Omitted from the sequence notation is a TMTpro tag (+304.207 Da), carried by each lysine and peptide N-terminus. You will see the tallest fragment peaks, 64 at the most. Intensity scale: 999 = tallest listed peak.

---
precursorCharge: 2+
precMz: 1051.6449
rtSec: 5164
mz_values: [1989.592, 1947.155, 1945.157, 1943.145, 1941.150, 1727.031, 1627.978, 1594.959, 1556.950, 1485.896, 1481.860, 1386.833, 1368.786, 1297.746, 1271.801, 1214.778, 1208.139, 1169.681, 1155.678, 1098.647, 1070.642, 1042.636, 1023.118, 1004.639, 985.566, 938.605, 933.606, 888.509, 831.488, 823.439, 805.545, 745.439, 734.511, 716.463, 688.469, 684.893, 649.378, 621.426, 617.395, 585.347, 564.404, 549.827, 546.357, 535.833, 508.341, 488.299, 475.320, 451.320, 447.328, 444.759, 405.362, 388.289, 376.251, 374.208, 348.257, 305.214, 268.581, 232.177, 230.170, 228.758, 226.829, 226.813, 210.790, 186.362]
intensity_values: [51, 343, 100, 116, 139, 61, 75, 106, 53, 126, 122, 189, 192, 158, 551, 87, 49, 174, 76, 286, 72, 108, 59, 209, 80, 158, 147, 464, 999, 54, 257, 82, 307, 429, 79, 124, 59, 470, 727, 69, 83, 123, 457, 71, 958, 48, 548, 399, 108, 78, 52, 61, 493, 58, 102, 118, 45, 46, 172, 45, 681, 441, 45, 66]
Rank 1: AVAAVN[Deamidated]GPIAQALIGK (confidence 0.50) / AVAAVN[Deamidated]GPIAQAILGK (confidence 0.50)
Neutral mass: 2101.275 Da
Assignments for the leading candidate:
tag ion	305.21
a1	348.26
b1	376.25
a2	447.33
y1	451.32
b2	475.32
y2	508.34
b3	546.36
b4	617.40
y3	621.43
a5	688.47
b5	716.46
y4	734.51
y5	805.55
b6	831.49
b7	888.51
y6	933.61
b8	985.57
y7	1004.64
p-H2O++	1042.64
b9	1098.65
b10	1169.68
y9	1214.78
y10	1271.80
b11	1297.75
b12	1368.79
y11	1386.83
b13	1481.86
y12	1485.90
b14	1594.96
y14	1627.98
y15	1727.03

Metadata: Proteins were subjected to digestion with trypsin. MS used: Orbitrap Fusion Lumos.